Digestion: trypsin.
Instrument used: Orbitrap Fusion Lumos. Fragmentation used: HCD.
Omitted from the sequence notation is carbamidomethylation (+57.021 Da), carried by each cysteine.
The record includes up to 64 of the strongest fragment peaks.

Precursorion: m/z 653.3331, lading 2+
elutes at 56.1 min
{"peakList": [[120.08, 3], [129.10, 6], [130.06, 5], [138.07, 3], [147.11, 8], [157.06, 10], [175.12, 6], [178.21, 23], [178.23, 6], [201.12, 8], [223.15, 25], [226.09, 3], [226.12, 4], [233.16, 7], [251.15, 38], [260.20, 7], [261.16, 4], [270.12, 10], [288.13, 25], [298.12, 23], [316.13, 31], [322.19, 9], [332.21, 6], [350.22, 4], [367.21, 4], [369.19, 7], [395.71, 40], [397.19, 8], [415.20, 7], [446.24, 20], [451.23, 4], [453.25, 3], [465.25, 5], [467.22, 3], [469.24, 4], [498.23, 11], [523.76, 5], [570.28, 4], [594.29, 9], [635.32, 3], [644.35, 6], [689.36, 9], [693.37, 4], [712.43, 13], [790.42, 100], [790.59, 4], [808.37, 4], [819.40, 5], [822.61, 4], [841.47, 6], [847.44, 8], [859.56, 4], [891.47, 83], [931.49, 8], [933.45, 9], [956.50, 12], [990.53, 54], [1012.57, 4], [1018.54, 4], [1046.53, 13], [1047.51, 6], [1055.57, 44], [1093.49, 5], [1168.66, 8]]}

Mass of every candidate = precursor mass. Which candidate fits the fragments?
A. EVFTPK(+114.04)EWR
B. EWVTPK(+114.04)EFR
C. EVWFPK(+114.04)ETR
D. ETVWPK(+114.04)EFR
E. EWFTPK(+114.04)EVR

EWVTPK(+114.04)EFR, option B. Counting the matched b and y ions gives 1 for A, 11 for B, 5 for C, 6 for D and 3 for E.

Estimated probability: 99%
Matched peaks: 790.42 [y(5)+], 891.47 [y(6)+], 990.53 [y(7)+], 395.71 [y(5)++], 316.13 [b(2)+], 288.13 [a(2)+], 298.12 [b(2)-H2O+], 446.24 [y(6)++], 498.23 [b(4)-H2O+], 322.19 [y(2)+], 201.12 [internal-VT], 397.19 [b(3)-H2O+], 415.20 [b(3)+], 175.12 [y(1)+], 693.37 [y(4)+], 570.28 [internal-TPK(+114.04)E], 451.23 [y(3)+], 120.08 [immonium F]